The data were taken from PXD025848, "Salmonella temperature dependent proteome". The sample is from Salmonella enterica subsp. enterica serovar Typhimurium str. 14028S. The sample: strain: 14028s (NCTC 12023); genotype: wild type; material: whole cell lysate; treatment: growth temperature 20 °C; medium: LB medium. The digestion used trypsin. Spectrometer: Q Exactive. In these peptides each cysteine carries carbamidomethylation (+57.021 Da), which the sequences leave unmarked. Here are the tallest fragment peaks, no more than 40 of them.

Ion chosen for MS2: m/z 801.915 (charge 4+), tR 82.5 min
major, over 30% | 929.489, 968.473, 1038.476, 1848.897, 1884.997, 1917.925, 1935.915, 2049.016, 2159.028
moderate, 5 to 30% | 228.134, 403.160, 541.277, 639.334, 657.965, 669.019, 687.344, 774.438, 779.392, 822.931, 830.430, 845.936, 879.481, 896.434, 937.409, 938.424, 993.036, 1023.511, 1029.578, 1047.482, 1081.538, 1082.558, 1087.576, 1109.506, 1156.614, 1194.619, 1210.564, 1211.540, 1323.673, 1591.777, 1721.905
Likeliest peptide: VKVETTDGVVQLSGTVETQEQSDRAESIAK
Posterior probability: 90%
Close rivals: none close
Residues the ladder does not order: V1-G8, V10-Q11, T15-V16, E17-D23, R24-K30
Assigned peaks:
mz,ion
774.438,y_7
1591.777,y_14
896.434,y_16++ +TV
1848.897,y_17 +G
1935.915,y_18 +S
968.473,y_18++
2049.016,y_19 +L
830.430,b_8
929.489,b_9 +V
1156.614,b_11 +VQ
1917.925,y_18-H2O
2159.028,y_20-H2O
228.134,int(VQ)